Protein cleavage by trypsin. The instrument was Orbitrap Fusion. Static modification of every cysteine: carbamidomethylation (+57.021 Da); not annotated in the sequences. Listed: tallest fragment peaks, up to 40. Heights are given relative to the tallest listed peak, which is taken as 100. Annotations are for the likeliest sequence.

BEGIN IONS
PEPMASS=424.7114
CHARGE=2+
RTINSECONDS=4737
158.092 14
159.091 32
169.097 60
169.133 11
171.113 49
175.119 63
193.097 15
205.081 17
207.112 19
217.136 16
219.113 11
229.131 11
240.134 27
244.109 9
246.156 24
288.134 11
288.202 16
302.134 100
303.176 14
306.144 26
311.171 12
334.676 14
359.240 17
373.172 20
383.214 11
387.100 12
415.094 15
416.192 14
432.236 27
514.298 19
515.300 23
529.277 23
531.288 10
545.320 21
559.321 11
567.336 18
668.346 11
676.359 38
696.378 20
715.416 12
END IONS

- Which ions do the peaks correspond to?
  y2+ +AD (205.081) | y3+ +P (302.134) | y4+ +A (373.172) | b2+ +GL (171.113) | b3-H2O+ (240.134) | b4-H2O+ (311.171) | b6-H2O+ (529.277) | precursor-NH3++ (416.192) | int SAF-H2O (288.134) | int SAF (306.144)

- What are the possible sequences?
  1) GLSAFAPAD | 0.99

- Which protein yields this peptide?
  Carboxyl-terminal protease family protein (SPO3812, Q5LLV9, Ruegeria pomeroyi), residues 435 to 443.

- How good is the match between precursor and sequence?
  Using the theoretical m/z of 424.7111, one obtains an error of +0.8 ppm.

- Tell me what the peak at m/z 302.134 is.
  At m/z 302.134: y3+, corresponding to the last 3 residues (PAD), charge 1+.